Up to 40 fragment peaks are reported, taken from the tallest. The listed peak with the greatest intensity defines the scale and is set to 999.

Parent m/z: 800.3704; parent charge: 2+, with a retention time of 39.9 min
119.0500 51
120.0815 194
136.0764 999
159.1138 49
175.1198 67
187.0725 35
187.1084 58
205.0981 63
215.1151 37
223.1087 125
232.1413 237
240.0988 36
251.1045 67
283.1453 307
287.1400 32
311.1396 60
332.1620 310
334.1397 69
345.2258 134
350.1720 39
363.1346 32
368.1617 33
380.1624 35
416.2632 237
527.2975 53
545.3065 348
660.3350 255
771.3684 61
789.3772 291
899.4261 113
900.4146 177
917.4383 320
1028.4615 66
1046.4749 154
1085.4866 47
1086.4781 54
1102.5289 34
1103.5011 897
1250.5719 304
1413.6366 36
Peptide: VSYFGEQEDQ[Deamidated]ALGR
Confidence: confident, 99%
Backbone bonds with an ion: 12 of 13 | From protein: Protein-arginine deiminase type-1 (PADI1, Q9ULC6) | Observed mass: 1598.726 Da
Interpreted peaks: [(175.1198, "y1"), (232.1413, "y2"), (345.2258, "y3"), (416.2632, "y4"), (545.3065, "y5"), (660.3350, "y6"), (789.3772, "y7"), (917.4383, "y8"), (1046.4749, "y9"), (1103.5011, "y10"), (1250.5719, "y11"), (1413.6366, "y12"), (187.1084, "b2"), (350.1720, "b3"), (215.1151, "y2-NH3"), (771.3684, "y7-H2O"), (899.4261, "y8-H2O"), (900.4146, "y8-NH3"), (1028.4615, "y9-H2O"), (1085.4866, "y10-H2O"), (1086.4781, "y10-NH3"), (332.1620, "b3-H2O"), (159.1138, "a2"), (187.0725, "internal GE"), (205.0981, "internal FG"), (223.1087, "internal SY-CO"), (251.1045, "internal SY"), (283.1453, "internal YF-CO"), (311.1396, "internal YF"), (334.1397, "internal FGE"), (368.1617, "internal YFG"), (120.0815, "imm F"), (136.0764, "imm Y")]

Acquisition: Sample organism: Homo sapiens. Cleavage enzyme: trypsin. Peptides were fragmented with HCD.